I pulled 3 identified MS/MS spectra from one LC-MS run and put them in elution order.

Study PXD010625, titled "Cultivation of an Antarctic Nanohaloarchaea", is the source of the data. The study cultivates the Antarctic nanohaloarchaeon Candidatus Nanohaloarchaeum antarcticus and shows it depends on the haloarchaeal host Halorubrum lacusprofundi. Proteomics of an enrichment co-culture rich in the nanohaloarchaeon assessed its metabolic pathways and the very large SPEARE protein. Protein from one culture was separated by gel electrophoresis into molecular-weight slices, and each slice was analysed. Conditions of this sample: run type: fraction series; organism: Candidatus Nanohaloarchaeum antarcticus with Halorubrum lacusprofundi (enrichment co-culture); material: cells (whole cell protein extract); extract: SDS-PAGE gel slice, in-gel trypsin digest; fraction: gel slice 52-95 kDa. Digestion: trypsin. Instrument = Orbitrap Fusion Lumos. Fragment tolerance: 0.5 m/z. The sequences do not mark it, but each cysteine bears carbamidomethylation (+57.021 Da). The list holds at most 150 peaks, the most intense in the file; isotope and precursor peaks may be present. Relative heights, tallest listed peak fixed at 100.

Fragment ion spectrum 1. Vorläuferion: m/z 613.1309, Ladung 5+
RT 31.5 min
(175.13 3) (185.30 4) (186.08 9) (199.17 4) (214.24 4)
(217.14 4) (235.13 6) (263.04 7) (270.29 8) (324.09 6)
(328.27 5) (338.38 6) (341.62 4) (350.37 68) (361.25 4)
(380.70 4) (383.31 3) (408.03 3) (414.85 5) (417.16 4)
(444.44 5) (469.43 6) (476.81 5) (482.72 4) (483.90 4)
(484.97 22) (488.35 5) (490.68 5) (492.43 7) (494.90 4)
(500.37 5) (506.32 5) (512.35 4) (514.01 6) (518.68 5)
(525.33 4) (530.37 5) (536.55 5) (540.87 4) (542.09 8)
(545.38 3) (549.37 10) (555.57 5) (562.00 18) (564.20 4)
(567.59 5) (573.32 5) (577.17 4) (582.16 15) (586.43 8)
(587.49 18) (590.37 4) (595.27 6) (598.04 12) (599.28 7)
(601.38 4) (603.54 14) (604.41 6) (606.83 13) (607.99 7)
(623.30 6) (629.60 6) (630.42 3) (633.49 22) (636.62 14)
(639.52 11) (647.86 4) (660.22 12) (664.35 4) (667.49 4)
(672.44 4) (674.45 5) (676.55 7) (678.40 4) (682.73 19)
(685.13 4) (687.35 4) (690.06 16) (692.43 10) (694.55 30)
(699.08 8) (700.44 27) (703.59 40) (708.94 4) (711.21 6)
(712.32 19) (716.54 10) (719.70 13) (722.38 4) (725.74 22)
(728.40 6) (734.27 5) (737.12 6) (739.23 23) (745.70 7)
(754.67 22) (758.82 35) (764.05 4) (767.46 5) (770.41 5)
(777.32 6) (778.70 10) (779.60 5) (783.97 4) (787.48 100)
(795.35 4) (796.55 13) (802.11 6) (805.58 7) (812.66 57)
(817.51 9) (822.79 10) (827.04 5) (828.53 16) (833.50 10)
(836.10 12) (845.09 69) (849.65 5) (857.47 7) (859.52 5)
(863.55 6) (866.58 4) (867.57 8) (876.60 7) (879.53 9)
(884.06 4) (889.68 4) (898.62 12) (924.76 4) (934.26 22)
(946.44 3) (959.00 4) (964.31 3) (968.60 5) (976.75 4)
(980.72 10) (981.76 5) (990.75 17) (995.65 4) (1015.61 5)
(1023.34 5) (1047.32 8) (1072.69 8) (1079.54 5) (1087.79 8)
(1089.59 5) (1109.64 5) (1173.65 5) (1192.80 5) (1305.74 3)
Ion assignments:
mz,ion
350.37,y6^2
758.82,y21^3
754.67,y14^2
725.74,y20^3
633.49,y12^2 or y18-H2O^3
484.97,y9^2
934.26,b17^2
682.73,y19^3
990.75,b18^2
690.06,y13^2
582.16,y16^3
796.55,y7-H2O or y22^3
898.62,b16^2
598.04,y11^2
639.52,y18^3
822.79,y15^2
879.53,y24^3
968.60,y9
328.27,b3
175.13,y1
Best hit: AKQPHLLVEEGDVHEIAIIPGDPGRVDR selected as M+1
How sure: high, 99%
Explained intensity: 25%
Backbone bonds with an ion: 16 of 27

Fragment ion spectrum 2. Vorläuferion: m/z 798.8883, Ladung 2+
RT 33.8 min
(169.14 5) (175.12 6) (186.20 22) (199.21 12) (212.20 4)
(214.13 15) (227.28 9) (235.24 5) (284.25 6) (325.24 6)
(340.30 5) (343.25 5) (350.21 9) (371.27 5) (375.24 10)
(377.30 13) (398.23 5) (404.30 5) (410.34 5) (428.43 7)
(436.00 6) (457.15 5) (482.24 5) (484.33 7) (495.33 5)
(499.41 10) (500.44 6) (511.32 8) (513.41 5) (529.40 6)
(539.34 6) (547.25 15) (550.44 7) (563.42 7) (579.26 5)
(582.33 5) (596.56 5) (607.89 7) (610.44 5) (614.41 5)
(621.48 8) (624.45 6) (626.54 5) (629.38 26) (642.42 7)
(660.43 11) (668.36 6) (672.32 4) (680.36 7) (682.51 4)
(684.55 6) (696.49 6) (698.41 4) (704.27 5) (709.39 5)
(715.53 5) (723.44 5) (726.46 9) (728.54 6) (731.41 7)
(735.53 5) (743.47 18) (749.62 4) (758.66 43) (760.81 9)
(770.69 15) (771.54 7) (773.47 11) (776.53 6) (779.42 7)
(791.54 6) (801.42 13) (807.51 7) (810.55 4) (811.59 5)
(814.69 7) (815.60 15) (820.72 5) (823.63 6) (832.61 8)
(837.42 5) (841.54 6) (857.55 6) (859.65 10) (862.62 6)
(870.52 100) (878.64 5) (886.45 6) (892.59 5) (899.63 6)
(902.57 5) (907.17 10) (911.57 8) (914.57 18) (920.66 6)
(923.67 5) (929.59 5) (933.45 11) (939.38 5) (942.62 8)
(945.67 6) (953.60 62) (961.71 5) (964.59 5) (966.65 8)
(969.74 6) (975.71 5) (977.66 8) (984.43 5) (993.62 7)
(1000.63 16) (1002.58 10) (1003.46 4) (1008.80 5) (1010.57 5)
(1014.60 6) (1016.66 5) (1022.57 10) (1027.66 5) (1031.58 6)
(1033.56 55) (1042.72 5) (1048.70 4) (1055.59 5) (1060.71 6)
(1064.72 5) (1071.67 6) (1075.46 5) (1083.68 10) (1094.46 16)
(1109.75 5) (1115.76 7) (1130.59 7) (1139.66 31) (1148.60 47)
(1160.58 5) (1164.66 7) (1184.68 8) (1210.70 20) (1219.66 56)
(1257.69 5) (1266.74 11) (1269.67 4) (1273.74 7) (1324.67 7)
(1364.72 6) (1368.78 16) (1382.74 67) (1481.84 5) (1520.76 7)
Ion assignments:
mz,ion
870.52,y8
1382.74,y12
1219.66,y11
1033.56,y9
1148.60,y10
186.20,a2
547.25,y5
214.13,b2
377.30,b3
773.47,y7
660.43,y6
375.24,y3
726.46,b6
1130.59,y10-H2O
563.42,b5
1031.58,b9-H2O
175.12,y1
1364.72,y12-H2O
709.39,b6-NH3
1481.84,y13
698.41,a6
Best hit: NVYADYPLIGDAER selected as M+1
How sure: high, 99%
Explained intensity: 32%
Backbone bonds with an ion: 11 of 13

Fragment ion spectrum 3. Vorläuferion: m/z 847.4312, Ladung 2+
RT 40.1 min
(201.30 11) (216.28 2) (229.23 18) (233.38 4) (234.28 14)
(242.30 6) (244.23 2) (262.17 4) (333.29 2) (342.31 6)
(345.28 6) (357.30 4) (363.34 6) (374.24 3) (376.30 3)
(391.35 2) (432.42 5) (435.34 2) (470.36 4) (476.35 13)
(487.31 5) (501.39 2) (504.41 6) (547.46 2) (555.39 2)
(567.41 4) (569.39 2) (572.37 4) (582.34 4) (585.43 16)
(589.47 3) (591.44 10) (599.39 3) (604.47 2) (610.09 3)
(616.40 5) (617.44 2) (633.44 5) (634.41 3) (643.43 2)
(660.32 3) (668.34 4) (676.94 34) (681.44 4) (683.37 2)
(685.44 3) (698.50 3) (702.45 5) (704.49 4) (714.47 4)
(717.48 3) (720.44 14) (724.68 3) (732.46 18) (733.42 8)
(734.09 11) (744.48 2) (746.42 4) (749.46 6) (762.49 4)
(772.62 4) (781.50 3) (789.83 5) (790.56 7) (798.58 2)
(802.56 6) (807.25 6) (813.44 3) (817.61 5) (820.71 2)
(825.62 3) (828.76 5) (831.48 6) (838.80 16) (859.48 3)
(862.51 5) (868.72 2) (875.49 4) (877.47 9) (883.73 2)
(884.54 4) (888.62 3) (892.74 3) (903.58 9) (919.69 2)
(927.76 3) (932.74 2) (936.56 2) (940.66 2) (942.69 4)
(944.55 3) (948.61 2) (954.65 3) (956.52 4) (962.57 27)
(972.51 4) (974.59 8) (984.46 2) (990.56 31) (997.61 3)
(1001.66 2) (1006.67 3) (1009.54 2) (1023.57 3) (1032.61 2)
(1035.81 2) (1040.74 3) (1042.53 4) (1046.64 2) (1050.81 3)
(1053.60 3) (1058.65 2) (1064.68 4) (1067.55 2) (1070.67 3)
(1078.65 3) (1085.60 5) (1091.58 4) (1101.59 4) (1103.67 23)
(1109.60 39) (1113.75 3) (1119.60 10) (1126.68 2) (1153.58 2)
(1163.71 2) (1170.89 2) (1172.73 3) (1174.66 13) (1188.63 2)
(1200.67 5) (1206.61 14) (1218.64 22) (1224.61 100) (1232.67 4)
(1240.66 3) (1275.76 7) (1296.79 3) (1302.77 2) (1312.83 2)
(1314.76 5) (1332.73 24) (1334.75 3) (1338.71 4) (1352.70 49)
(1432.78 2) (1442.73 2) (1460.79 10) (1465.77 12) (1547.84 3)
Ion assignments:
mz,ion
990.56,y9
962.57,b11
1332.73,y13
1103.67,y10
229.23,y2-NH3
838.80,precursor-NH3^2
234.28,a3
1174.66,y11
903.58,y8
1275.76,y12
790.56,b9
802.56,y7
1085.60,y10-H2O
1314.76,y13-H2O
432.42,y3
972.51,y9-H2O
572.37,b7-H2O
262.17,b3
685.44,b8-H2O
660.32,y5
944.55,b11-H2O
501.39,b6-H2O
333.29,a4
244.23,b3-H2O
547.46,y4
Best hit: GFGVGTALSTAALDWAR selected as M+1
How sure: fairly high, 90%
Explained intensity: 24%
Backbone bonds with an ion: 12 of 16